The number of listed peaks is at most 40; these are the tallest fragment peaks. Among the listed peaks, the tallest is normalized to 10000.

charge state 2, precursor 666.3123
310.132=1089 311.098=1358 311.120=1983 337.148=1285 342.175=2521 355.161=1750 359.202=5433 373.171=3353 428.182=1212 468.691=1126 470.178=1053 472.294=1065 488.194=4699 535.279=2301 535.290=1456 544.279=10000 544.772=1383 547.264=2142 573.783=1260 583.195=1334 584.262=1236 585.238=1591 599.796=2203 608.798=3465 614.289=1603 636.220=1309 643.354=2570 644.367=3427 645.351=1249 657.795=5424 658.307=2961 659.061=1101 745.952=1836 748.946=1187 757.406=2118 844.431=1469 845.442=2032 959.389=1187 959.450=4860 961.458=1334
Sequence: DEKDSNGNLPSR (near certain, 99%)
Modifications: none
Calculated mass: 1330.6113 Da
Precursor mass error: -1.0 ppm
Explained intensity: 58%
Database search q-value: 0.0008
Measured neutral mass: 1330.610 Da
Peptide ends: one end was not made by the enzyme
Peak assignments:
544.279: y10^2+
359.202: y3
657.795: prec-NH3^2+
959.450: y9
488.194: b4
608.798: y11^2+
373.171: b3
643.354: y6
342.175: y3-NH3
535.279: y10-H2O^2+
599.796: y11-H2O^2+
757.406: y7
355.161: b3-H2O
844.431: y8
472.294: y4

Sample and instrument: Acquisition was done on timsTOF Pro.